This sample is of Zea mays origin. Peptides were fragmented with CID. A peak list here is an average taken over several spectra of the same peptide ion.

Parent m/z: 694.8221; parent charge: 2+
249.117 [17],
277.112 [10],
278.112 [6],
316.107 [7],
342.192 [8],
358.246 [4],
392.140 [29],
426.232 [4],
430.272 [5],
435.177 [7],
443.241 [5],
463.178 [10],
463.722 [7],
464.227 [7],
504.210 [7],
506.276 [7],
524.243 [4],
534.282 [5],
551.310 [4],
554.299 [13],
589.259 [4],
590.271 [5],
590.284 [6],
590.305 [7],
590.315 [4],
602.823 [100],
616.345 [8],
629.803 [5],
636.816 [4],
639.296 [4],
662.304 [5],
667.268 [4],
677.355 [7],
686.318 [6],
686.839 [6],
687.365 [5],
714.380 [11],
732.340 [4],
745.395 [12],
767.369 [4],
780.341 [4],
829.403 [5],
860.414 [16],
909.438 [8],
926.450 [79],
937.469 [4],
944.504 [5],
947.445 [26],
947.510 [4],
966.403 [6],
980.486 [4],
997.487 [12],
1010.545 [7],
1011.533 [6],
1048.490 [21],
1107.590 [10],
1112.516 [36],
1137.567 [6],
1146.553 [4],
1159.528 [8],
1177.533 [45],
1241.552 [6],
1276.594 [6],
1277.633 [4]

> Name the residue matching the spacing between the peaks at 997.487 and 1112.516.
The gap comes to 115.029. The residue that fits is aspartate (D), residue mass 115.027.

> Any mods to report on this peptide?
None to report.

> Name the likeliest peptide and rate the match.
FEDAPDYQYLK (high)

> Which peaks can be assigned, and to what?
ion	m/z
y4	551.310
y5	714.380
y6	829.403
y7	926.450
y7^2+	463.722
y8	997.487
y9	1112.516
y10	1241.552
b2	277.112
b3	392.140
b4	463.178
y4-NH3	534.282
y7-NH3	909.438
a2	249.117
a4	435.177
internal EDA	316.107
internal PDYQ	504.210
internal PDYQY	667.268
internal PDYQYL	780.341
y7^2+ isotope	464.227

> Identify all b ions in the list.
b2, b3 and b4.

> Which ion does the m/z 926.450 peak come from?
At m/z 926.450 the ion is y7, which denotes the last 7 residues (PDYQYLK), charge 1+.

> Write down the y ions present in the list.
y4, y5, y6, y7, y8, y9 and y10.